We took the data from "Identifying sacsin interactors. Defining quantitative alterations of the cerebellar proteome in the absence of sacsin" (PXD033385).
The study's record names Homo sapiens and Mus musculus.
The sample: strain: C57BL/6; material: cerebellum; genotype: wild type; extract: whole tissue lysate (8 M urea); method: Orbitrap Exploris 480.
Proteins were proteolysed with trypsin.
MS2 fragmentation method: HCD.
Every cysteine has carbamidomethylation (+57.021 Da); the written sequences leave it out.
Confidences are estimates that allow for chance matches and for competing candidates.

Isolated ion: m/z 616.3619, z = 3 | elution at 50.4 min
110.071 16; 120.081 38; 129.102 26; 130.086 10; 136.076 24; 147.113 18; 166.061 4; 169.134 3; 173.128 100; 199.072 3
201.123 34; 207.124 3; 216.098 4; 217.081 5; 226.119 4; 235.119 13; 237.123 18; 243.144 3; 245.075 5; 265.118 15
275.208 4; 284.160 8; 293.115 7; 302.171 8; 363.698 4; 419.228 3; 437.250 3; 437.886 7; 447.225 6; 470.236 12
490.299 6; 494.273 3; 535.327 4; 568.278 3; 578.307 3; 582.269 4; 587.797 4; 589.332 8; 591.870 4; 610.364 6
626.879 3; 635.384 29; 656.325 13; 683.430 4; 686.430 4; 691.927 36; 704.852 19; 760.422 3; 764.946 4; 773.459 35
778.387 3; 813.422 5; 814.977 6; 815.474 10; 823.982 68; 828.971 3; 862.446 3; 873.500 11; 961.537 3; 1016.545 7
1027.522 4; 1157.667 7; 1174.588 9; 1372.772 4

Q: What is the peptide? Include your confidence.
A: SLTYLSILRNPVTNKK, 99%

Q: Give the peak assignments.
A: 129.102 y1-18 | 130.086 y1-17 | 136.076 immonium Y | 147.113 y1 | 173.128 a2 | 201.123 b2 | 216.098 internal TN | 237.123 internal TY-28 | 243.144 internal NK | 265.118 internal TY | 275.208 y2 | 284.160 b3-18 | 302.171 b3 | 447.225 b4-18 | 490.299 y4 | 535.327 y9^2 | 591.870 y10^2 | 610.364 precursor-18^3 | 635.384 y11^2 | 691.927 y12^2 | 760.422 b7-18 | 764.946 y13-17^2 | 773.459 y13^2 | 814.977 y14-18^2 | 815.474 y14-17^2 | 823.982 y14^2 | 873.500 b8-18

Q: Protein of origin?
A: U2 small nuclear ribonucleoprotein A' (SNRPA1, P09661, Homo sapiens), residues 114 to 129; it is shared, with other genes numbering 2.

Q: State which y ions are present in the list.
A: y1, y2, y4, y9, y10, y11, y12, y13 and y14.